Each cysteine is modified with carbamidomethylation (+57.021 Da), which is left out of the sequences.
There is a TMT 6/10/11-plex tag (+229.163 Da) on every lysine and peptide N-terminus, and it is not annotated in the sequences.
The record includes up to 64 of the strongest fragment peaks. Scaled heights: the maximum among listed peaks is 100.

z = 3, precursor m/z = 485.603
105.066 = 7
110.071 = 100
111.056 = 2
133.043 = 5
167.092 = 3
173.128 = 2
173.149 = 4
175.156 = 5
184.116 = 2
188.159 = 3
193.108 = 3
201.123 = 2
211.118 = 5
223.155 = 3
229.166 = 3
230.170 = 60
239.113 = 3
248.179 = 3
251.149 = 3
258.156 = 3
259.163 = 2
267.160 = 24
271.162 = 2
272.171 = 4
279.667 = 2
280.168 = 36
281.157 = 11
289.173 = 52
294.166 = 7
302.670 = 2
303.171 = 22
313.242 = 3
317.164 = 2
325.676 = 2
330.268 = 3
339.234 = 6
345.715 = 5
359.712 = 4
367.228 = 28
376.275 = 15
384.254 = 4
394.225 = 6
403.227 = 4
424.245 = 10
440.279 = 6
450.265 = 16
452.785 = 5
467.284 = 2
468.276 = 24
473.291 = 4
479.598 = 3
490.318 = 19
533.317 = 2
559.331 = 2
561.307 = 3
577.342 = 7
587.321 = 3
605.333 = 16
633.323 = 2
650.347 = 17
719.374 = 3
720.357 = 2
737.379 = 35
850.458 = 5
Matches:
1. HTHLSCNK | 99%
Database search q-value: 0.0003 | Protein match: Complement factor I (CFI, A0A3Q1MIF4) | Measured neutral mass: 1453.787 Da | Stretches of unproven order: none
Peak annotations: y1 (376.275), y2 (490.318), y3 (650.347), y3²⁺ (325.676), y4 (737.379), y5 (850.458), b1 (367.228), b1²⁺ (184.116), b2 (468.276), b3 (605.333), b3²⁺ (303.171), b4²⁺ (359.712), b5²⁺ (403.227), y2-NH3 (473.291), y3-NH3 (633.323), y3-NH3²⁺ (317.164), y4-H2O (719.374), y4-NH3 (720.357), b2-H2O (450.265), b3-H2O (587.321), b3-H2O²⁺ (294.166), b5-H2O²⁺ (394.225), a1 (339.234), a2 (440.279), a3 (577.342), p-H2O³⁺ (479.598), int. LS-CO (173.128), int. LS (201.123), int. TH-CO (211.118), int. HL-CO (223.155), int. TH (239.113), int. HL (251.149), imm H (110.071), imm C(cam) (133.043), cleaved tag (230.170)

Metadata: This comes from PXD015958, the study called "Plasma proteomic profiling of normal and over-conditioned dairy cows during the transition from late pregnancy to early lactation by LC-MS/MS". The biological source of the sample is Bos taurus. Conditions of this sample: strain: Holstein; material: blood plasma. The digesting enzyme was trypsin. Spectrometer: Q Exactive Plus.